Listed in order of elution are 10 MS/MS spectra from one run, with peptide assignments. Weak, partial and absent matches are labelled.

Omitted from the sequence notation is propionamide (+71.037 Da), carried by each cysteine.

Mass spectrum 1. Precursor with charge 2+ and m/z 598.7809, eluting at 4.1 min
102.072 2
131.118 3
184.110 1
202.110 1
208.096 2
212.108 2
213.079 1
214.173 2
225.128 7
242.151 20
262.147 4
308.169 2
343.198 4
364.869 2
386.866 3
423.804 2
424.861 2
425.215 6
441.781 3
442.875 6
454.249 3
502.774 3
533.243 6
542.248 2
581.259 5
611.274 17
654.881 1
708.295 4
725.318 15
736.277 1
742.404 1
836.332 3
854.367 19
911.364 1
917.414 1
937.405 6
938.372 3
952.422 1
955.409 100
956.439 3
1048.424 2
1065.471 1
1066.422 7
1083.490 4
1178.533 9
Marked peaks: y8 955.409; b2 242.151; y7 854.367; y5 611.274; y6 725.318; y3 425.215; y9-H2O 2+ 533.243; y8-H2O 937.405; y6-NH3 708.295; y9 1083.490; y2 262.147; b3 343.198; y8-NH3 938.372; y9 2+ 542.248; b8-H2O 917.414; y9-H2O 1065.471
Sequence: LQTENGEYSR 0.99
Chemical formula: C49H77N15O20
From protein: Myosin heavy chain, fast skeletal muscle (LOC127352666, A0A8C4HIK8)
Protein positions: 1285-1294
Protein's organism: Dicentrarchus labrax
Order not fixed by the main ion series: G6-E7, S9-R10

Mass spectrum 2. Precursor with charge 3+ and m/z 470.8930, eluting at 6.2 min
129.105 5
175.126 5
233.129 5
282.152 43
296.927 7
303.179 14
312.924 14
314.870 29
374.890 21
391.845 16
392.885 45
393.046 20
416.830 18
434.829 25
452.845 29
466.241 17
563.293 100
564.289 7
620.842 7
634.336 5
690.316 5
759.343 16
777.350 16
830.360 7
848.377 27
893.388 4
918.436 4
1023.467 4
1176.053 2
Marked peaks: y5 563.293; y5 2+ 282.152; b8 848.377; y4 466.241; b7-H2O 759.343; b7 777.350; y3 303.179; b8-H2O 830.360; y6 634.336; b6 690.316
Sequence: KYPEDGSAPYGAR 0.90
Chemical formula: C62H91N17O21
From protein: Fructose-1,6-bisphosphatase isozyme 2 (A0A8C4I3W4)
Protein positions: 245-257
Protein's organism: Dicentrarchus labrax
Order not fixed by the main ion series: K1-G6, G11-R13

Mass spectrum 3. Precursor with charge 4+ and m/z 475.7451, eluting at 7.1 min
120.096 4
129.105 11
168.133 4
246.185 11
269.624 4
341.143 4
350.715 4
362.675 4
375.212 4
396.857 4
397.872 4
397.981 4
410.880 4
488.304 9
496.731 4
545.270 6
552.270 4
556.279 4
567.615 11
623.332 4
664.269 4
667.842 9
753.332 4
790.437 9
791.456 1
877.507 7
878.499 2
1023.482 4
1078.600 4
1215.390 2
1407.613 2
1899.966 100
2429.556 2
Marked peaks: y2 246.185; y15 3+ 567.615; y6 790.437; y4 488.304; y12 2+ 667.842; int(CKLE) 545.270; b15 3+ 552.270; b10 1023.482
Sequence: AKNDHGEATVSCKLEVK 0.90
Chemical formula: C79H134N24O28S
Order not fixed by the main ion series: A1-K2, N3-H5, G6-V10, C12-K13, L14-E15, V16-K17

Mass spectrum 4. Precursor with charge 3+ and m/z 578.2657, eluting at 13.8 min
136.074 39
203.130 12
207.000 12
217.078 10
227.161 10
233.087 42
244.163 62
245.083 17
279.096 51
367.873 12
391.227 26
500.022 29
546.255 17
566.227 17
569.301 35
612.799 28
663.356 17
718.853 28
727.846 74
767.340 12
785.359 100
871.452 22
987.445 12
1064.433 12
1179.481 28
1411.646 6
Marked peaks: y13 2+ 785.359; y12 2+ 727.846; y2 244.163; b2 279.096; immonium Y 136.074; y10 2+ 612.799; y12-H2O 2+ 718.853; y3 391.227; y7 871.452
Sequence: YDETSHEHTIEFPK 0.90
Chemical formula: C77H109N19O27
Order not fixed by the main ion series: E3-T4, S5-E7, H8-E11, P13-K14

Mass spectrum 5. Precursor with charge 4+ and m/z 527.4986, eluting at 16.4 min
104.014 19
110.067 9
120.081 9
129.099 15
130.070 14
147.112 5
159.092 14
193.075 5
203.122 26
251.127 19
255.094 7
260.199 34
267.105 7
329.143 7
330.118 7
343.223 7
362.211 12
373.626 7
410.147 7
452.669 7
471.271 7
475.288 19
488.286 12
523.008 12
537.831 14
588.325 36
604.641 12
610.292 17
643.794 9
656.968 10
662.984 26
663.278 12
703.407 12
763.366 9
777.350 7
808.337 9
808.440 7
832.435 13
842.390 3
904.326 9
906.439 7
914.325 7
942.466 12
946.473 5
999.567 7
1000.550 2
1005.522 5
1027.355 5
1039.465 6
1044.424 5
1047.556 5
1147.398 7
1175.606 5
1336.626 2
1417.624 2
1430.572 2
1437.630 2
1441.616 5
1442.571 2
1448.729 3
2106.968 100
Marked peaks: y11 2+ 588.325; y4 475.288; immonium W 159.092; y7 832.435; y3 362.211; y6 703.407; b14-NH3 2+ 808.337; b7-H2O 914.325; b5 2+ 330.118; b6 2+ 373.626; y1 147.112; y11 1175.606; y13 1448.729; y9-NH3 1000.550
Sequence: CSMHESWTGGKEDLLSQK 0.90
Chemical formula: C88H139N25O31S2
Order not fixed by the main ion series: C1-E5, T8-K11, D13-L14, S16-Q17

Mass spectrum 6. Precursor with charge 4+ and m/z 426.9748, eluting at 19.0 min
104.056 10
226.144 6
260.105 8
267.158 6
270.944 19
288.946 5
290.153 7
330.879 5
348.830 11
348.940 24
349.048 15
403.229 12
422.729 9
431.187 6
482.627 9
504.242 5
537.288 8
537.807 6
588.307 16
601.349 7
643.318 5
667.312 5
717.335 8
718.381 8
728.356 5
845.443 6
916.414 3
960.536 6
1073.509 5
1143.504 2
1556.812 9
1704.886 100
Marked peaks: y5 588.307; y3 403.229; y13-NH3 1556.812; b2 260.105; y9 2+ 537.288; y7 845.443; b11-NH3 2+ 643.318
Sequence: MQMLKLDKENALDR 0.45 or MQMLKLDKENAIDR 0.45
These differ only by I and L, which have the same mass.

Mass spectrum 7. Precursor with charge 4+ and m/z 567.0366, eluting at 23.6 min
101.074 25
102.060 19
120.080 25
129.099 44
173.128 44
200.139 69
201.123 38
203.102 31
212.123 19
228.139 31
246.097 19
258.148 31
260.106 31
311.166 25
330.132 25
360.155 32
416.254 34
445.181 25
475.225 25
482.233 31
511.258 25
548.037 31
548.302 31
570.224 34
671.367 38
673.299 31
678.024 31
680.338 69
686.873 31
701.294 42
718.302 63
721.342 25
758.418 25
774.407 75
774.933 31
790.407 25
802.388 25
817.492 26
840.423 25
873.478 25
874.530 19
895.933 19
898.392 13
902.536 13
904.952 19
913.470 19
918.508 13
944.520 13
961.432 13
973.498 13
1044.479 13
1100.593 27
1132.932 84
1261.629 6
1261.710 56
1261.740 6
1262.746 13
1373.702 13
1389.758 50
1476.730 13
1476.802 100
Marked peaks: y13 1476.802; y14 2+ 774.407; a2 200.139; b6 718.302; y11 1261.710; y12 1389.758; b6-NH3 701.294; y2-H2O 258.148; y12-NH3 2+ 686.873; b3-H2O 311.166; y16-NH3 2+ 895.933
Sequence: NLTEEMASQDESIAKLTKEK 0.30 or NLTEEMASQDESLAKLTKEK 0.30
These differ only by I and L, which have the same mass.

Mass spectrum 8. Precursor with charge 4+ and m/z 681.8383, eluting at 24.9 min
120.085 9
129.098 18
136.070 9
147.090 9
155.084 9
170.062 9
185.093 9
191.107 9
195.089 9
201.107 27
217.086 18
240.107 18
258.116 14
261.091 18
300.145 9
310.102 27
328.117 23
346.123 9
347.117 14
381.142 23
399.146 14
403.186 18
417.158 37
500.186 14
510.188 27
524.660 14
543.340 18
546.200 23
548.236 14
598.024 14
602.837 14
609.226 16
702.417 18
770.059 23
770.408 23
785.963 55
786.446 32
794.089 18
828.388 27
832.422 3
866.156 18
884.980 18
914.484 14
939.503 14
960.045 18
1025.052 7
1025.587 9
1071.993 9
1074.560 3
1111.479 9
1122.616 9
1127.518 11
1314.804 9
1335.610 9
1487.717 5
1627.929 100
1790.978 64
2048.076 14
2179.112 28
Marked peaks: y14 1627.929; y15 1790.978; y13 2+ 785.963; b4 417.158; y6 786.446; y18 2179.112; b3-H2O 328.117; b5 546.200; y19 3+ 770.059; int(EM) 261.091; b4-H2O 399.146; y17 2048.076; b3 346.123
Sequence: [Acetyl]-STDAEMEQYGPAAIYLRKPEKER 0.90
Chemical formula: C118H186N32O40S
Order not fixed by the main ion series: S1-D3, E7-Q8, P11-R17, K18-R23

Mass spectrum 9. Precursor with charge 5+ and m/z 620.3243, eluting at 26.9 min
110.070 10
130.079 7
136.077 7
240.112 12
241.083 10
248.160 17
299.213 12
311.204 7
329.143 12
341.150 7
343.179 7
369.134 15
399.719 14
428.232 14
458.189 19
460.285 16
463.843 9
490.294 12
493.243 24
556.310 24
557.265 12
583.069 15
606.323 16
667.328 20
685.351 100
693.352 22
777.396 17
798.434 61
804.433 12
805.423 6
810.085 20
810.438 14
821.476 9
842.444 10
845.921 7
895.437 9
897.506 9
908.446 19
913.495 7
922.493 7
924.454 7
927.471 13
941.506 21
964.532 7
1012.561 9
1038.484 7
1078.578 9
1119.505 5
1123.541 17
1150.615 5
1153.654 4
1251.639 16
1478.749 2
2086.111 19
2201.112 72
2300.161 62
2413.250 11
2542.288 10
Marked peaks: b6 685.351; y20 2201.112; y21 2300.161; b7 798.434; y4 493.243; b5 556.310; y6 693.352; int(AEQE) 458.189; y8 908.446; y10 1123.541; y2 248.160; y5 606.323; b7 2+ 399.719; int(AEQ) 329.143; y22 2413.250; immonium H 110.070; y23 2542.288; b8 897.506; b6 2+ 343.179
Sequence: KVAEQELVDASERVGLLHSQNTSLMNTK 0.90
Chemical formula: C130H221N39O46S
Order not fixed by the main ion series: K1-Q5, D9-H18, S19-Q20, N21-T22, M25-N26, T27-K28

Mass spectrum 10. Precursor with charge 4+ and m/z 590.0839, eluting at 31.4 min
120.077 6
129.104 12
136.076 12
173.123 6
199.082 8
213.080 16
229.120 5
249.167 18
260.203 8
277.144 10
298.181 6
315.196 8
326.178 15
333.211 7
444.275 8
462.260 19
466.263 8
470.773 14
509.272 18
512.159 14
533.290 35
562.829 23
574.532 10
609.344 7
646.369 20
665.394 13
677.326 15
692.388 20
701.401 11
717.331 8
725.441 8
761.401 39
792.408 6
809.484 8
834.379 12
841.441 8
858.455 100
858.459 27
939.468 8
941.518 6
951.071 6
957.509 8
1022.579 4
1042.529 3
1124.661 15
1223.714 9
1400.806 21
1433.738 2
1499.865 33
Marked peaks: y8 858.455; y7 761.401; y5 533.290; b14 1499.865; b13 1400.806; y6 646.369; b13-NH3 2+ 692.388; y4 462.260; b12 2+ 665.394; immonium Y 136.076; y8-NH3 841.441; y9 957.509; y3 333.211; int(DL) 229.120
Sequence: YLPGHKLPPNVLAVPDLAESVK 0.90
Chemical formula: C110H177N27O30
Order not fixed by the main ion series: Y1-L12, S20-K22

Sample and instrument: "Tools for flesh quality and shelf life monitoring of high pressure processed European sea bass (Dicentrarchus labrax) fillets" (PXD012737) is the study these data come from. The sample originates from Dicentrarchus labrax. The study tests how high pressure processing (600 MPa, 25 °C, 5 min) affects the quality and shelf life of European sea bass fillets stored at 2 °C, compared with unprocessed control fillets. Label-free SWATH-MS proteomics was run on pooled myofibrillar and sarcoplasmic protein extracts from control and processed fillets after short-term and long-term storage. Recorded for this sample: run type: pooled QC. The enzyme used for digestion was trypsin. Mass spectrometer used: TripleTOF 5600.